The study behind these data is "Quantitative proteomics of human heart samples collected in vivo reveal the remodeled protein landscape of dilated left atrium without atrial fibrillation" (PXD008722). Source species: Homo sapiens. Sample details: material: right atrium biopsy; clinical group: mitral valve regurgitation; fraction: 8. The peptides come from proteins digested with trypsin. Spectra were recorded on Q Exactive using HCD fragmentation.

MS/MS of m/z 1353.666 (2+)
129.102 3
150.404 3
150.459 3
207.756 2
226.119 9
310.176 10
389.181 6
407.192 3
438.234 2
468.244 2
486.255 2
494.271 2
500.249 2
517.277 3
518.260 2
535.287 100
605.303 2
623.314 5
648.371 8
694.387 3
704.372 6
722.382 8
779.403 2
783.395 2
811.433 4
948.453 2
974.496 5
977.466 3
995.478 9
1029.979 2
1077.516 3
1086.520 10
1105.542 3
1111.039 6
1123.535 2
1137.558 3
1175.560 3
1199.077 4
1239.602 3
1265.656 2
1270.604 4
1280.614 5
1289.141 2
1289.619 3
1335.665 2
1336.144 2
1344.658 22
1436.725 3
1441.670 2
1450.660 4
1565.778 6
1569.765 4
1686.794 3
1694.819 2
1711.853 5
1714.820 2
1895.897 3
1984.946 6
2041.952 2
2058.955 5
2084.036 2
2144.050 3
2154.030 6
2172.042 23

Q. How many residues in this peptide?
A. 22 residues long.

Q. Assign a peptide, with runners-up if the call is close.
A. EVKEHVGTDQFGNKYYYIPQYK 99%

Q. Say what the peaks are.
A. 310.176 [y2] | 438.234 [y3] | 535.287 [y4] | 648.371 [y5] | 811.433 [y6] | 974.496 [y7] | 1137.558 [y8] | 1265.656 [y9] | 1436.725 [y11] | 1711.853 [y13] | 1984.946 [y16] | 1111.039 [y18²⁺] | 1175.560 [y19²⁺] | 1239.602 [y20²⁺] | 1289.141 [y21²⁺] | 486.255 [b4] | 623.314 [b5] | 722.382 [b6] | 779.403 [b7] | 995.478 [b9] | 1123.535 [b10] | 1270.604 [b11] | 1441.670 [b13] | 1569.765 [b14] | 1895.897 [b16] | 948.453 [b16²⁺] | 2058.955 [b17] | 1029.979 [b17²⁺] | 2172.042 [b18] | 1086.520 [b18²⁺] | 1199.077 [b20²⁺] | 1280.614 [b21²⁺] | 129.102 [y1-H2O] | 517.277 [y4-H2O] | 518.260 [y4-NH3] | 1694.819 [y13-NH3] | 468.244 [b4-H2O] | 605.303 [b5-H2O] | 704.372 [b6-H2O] | 977.466 [b9-H2O] | 1714.820 [b15-H2O] | 2154.030 [b18-H2O] | 1077.516 [b18-H2O²⁺] | 694.387 [a6] | 2144.050 [a18] | 1344.658 [precursor-H2O²⁺] | 226.119 [PQ internal] | 389.181 [PQY internal] | 494.271 [VKEH internal]

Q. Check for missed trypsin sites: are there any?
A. Total missed: 2 (after K3 and K14).

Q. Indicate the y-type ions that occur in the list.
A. y2, y3, y4, y5, y6, y7, y8, y9, y11, y13, y16, y18, y19, y20 and y21.

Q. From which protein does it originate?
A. NADH dehydrogenase [ubiquinone] 1 alpha subcomplex assembly factor 2 (NDUFAF2, Q8N183), residues 18 to 39.

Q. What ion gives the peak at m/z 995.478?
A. Ion: b9. m/z: 995.478. Corresponds to the first 9 residues (EVKEHVGTD), charge 1+.